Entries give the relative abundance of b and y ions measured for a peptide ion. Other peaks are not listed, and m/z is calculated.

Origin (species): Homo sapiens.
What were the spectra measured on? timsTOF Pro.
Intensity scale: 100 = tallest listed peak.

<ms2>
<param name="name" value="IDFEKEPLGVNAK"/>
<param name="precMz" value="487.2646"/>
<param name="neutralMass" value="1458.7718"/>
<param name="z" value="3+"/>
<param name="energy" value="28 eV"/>
<masses>414.23 430.21 478.28 488.28 601.37 616.34 673.85 698.42 762.37 827.46 859.42 955.56 1084.60</masses>
<heights>20.0 100.0 68.0 91.2 88.8 16.8 77.6 51.2 52.0 86.4 72.0 48.8 48.8</heights>
<assignment>"y8²⁺" "b7²⁺" "y9²⁺" "y5" "y6" "y11²⁺" "y12²⁺" "y7" "b6" "y8" "b7" "y9" "y10"</assignment>
</ms2>

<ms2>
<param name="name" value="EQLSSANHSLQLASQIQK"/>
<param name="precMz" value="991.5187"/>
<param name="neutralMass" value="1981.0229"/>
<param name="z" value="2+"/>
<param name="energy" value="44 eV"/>
<masses>258.11 275.17 371.19 388.26 516.31 603.35 616.29 674.38 867.40 1067.51 1115.64 1195.57 1379.69 1466.72</masses>
<heights>76.4 94.3 98.1 71.7 81.2 67.0 100.0 67.9 99.1 80.2 80.2 62.3 61.3 75.5</heights>
<assignment>"b2" "y2" "b3" "y3" "y4" "y5" "b6" "y6" "b8" "b10" "y10" "b11" "b13" "b14"</assignment>
</ms2>

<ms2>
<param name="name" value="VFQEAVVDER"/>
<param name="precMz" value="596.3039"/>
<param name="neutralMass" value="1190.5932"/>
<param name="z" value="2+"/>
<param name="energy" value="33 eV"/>
<masses>419.19 518.26 617.33 688.36 817.41 945.46 1092.53</masses>
<heights>70.8 100.0 55.9 57.8 50.0 63.6 59.1</heights>
<assignment>"y3" "y4" "y5" "y6" "y7" "y8" "y9"</assignment>
</ms2>

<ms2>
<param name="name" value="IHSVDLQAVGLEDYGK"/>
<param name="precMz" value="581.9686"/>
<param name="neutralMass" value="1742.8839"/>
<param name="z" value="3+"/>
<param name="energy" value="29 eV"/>
<masses>251.15 338.18 367.20 432.73 437.25 482.22 552.28 611.27 665.36 689.35 724.35 781.37 793.42 864.46 880.44 951.48</masses>
<heights>29.7 81.9 51.7 57.7 51.1 36.8 39.0 49.4 49.4 54.9 28.6 66.5 51.1 59.3 4.9 100.0</heights>
<assignment>"b2" "b3" "y3" "b8²⁺" "b4" "y4" "b5" "y5" "b6" "b13²⁺" "y6" "y7" "b7" "b8" "y8" "y9"</assignment>
</ms2>

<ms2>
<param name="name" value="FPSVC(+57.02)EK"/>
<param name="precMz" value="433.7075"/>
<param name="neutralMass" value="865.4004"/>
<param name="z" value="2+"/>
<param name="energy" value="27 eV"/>
<masses>276.16 436.19 535.25 622.29 719.34</masses>
<heights>61.9 81.2 69.4 39.4 100.0</heights>
<assignment>"y2" "y3" "y4" "y5" "y6"</assignment>
</ms2>

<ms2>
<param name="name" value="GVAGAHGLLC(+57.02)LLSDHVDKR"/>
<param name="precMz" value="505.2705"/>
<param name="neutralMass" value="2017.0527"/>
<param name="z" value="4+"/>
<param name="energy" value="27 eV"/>
<masses>247.13 303.21 327.69 385.20 418.24 428.72 485.26 493.25 517.31 541.80 550.27 621.82 654.37 663.36 678.36 734.90 751.38 763.41 769.40 776.44 800.92 831.94 856.43 858.43 867.46 936.47 969.51 1049.56 1082.60 1242.63 1525.82</masses>
<heights>15.6 4.0 19.5 26.5 20.2 41.2 19.8 13.2 25.4 34.6 16.0 14.6 53.2 20.5 9.1 15.1 14.0 17.4 20.0 10.9 13.7 26.5 100.0 13.3 28.8 11.8 23.5 9.8 17.5 13.5 9.8</heights>
<assignment>"b6²⁺" "y2" "y5²⁺" "y6²⁺" "y3" "y7²⁺" "y8²⁺" "b6" "y4" "y9²⁺" "b7" "y10²⁺" "y5" "b8" "y11²⁺" "y12²⁺" "b15²⁺" "y13²⁺" "y6" "b9" "b16²⁺" "y14²⁺" "y7" "b17²⁺" "y15²⁺" "b10" "y8" "b11" "y9" "y10" "y13"</assignment>
</ms2>